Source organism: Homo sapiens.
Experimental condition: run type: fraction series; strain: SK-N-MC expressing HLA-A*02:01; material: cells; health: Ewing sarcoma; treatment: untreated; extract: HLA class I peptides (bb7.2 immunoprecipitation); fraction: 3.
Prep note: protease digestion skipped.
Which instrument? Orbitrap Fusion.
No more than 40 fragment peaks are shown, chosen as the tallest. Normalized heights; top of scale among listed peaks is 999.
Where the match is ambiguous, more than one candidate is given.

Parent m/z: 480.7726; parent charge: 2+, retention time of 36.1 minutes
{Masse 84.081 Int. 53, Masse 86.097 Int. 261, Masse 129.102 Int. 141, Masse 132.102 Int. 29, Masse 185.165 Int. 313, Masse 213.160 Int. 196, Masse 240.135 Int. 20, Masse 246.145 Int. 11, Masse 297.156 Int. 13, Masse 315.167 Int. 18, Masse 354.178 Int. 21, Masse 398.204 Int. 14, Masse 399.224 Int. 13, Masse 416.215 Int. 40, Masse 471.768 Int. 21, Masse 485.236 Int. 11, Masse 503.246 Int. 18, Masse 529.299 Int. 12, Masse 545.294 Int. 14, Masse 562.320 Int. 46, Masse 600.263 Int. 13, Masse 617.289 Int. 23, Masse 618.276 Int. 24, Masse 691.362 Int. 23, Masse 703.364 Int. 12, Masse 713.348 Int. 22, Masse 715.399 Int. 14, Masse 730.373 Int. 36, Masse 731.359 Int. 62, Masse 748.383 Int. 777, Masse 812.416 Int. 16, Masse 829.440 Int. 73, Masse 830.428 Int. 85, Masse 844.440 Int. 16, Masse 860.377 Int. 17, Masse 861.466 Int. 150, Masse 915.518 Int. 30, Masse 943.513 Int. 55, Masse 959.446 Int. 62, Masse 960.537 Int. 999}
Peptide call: VLGEKTSNL [0.99]
Modifications: none | Chemical formula: C41H73N11O15 | Precursor error: +2.0 ppm | Backbone bonds with an ion: 6 of 8 | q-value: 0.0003 | Protein match: Structural maintenance of chromosomes protein 1A (SMC1A, Q14683) | Position in protein: 48-56
Marked peaks:
84.081  imm(K-NH3)
86.097  imm(L/I)
132.102  y1
185.165  a2
213.160  b2
246.145  y2
315.167  y3-H2O
399.224  b4
416.215  y4-H2O
471.768  precursor-H2O^2
545.294  y5-NH3
562.320  y5
691.362  y6
715.399  b7
730.373  y7-H2O
731.359  y7-NH3
748.383  y7
812.416  b8-NH3
829.440  b8
844.440  y8-NH3
861.466  y8
960.537  precursor